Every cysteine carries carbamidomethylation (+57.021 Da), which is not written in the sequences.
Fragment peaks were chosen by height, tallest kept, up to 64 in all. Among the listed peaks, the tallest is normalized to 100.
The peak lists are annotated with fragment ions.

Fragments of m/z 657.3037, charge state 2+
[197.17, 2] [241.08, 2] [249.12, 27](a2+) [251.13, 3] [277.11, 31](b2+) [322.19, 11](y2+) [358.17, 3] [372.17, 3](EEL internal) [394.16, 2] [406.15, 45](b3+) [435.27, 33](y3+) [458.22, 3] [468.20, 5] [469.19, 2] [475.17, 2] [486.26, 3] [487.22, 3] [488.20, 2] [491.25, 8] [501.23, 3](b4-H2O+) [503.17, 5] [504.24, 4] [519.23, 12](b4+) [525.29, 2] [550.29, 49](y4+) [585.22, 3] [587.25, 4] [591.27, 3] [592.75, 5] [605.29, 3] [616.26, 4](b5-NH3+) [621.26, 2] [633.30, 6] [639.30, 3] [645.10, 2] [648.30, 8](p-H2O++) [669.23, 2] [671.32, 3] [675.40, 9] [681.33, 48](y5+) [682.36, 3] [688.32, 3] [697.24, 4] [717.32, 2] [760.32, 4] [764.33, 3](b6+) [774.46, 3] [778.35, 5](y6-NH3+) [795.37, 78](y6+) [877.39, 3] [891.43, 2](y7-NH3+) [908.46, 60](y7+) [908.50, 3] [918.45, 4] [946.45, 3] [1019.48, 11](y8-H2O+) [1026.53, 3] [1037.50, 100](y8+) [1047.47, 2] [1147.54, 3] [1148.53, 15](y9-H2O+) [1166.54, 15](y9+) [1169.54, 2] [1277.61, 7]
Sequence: FEELNMDLFR
Confidence: 99%
Molecular formula: C59H88N14O18S | Calculated monoisotopic mass: 1312.6122 Da | Intensity explained: 79% | Backbone bonds with an ion: 8 of 9 | Protein: Endoplasmic reticulum chaperone BiP (HSPA5, P11021) | Species: Homo sapiens | Neutral mass: 1312.593 Da | Residues the ladder does not order: F9-R10

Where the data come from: Sample from Homo sapiens. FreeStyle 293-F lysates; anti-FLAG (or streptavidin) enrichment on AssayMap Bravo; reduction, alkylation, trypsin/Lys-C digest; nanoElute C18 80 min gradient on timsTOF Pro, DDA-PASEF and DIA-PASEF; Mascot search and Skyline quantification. Recorded for this sample: strain: FreeStyle 293-F; material: cells; treatment: vehicle (DMSO); time: 10 min. enzyme=trypsin.